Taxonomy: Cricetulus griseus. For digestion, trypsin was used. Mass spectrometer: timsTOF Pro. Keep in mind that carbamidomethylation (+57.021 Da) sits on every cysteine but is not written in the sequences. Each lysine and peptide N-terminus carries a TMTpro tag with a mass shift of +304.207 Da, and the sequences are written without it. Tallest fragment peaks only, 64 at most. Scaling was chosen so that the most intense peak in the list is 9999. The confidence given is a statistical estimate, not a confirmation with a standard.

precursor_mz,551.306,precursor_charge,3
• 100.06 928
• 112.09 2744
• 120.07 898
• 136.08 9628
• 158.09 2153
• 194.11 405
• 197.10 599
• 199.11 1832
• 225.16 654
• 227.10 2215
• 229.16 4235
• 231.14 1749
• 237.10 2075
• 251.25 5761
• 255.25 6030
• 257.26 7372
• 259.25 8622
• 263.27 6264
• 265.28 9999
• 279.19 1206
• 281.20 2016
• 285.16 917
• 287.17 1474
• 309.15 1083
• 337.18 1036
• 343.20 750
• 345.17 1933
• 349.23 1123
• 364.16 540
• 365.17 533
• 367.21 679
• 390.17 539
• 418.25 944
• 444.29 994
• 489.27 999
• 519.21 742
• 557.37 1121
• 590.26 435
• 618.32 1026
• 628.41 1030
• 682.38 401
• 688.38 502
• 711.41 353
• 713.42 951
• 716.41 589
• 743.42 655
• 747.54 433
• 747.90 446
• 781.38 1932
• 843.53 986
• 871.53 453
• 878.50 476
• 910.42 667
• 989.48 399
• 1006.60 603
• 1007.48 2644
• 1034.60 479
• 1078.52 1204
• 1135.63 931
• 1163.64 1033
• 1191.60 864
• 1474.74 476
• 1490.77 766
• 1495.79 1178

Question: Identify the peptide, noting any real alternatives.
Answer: RLAPEYEAAATR (0.99)

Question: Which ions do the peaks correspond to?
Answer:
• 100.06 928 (?)
• 112.09 2744 (immonium R-NH3)
• 120.07 898 (?)
• 136.08 9628 (immonium Y)
• 158.09 2153 (y1-NH3)
• 194.11 405 (?)
• 197.10 599 (?)
• 199.11 1832 (?)
• 225.16 654 (?)
• 227.10 2215 (?)
• 229.16 4235 (?)
• 231.14 1749 (?)
• 237.10 2075 (?)
• 251.25 5761 (?)
• 255.25 6030 (?)
• 257.26 7372 (?)
• 259.25 8622 (?)
• 263.27 6264 (?)
• 265.28 9999 (?)
• 279.19 1206 (b2-NH3++)
• 281.20 2016 (?)
• 285.16 917 (?)
• 287.17 1474 (?)
• 309.15 1083 (?)
• 337.18 1036 (?)
• 343.20 750 (?)
• 345.17 1933 (?)
• 349.23 1123 (?)
• 364.16 540 (?)
• 365.17 533 (?)
• 367.21 679 (?)
• 390.17 539 (?)
• 418.25 944 (y4)
• 444.29 994 (?)
• 489.27 999 (y5)
• 519.21 742 (int PEYE)
• 557.37 1121 (b2-NH3)
• 590.26 435 (?)
• 618.32 1026 (y6)
• 628.41 1030 (b3-NH3)
• 682.38 401 (?)
• 688.38 502 (?)
• 711.41 353 (?)
• 713.42 951 (?)
• 716.41 589 (?)
• 743.42 655 (?)
• 747.54 433 (?)
• 747.90 446 (?)
• 781.38 1932 (y7)
• 843.53 986 (?)
• 871.53 453 (b5)
• 878.50 476 (?)
• 910.42 667 (y8)
• 989.48 399 (y9-H2O)
• 1006.60 603 (a6)
• 1007.48 2644 (y9)
• 1034.60 479 (b6)
• 1078.52 1204 (y10)
• 1135.63 931 (?)
• 1163.64 1033 (b7)
• 1191.60 864 (y11)
• 1474.74 476 (?)
• 1490.77 766 (?)
• 1495.79 1178 (?)

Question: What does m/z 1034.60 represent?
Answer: The peak at m/z 1034.60 belongs to b6, i.e. the first 6 residues (RLAPEY), charge 1+.

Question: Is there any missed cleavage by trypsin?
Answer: Yes, 1; the enzyme did not cut after R1.

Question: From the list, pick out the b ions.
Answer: b5, b6 and b7.

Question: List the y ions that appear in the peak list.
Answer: y4, y5, y6, y7, y8, y9, y10 and y11.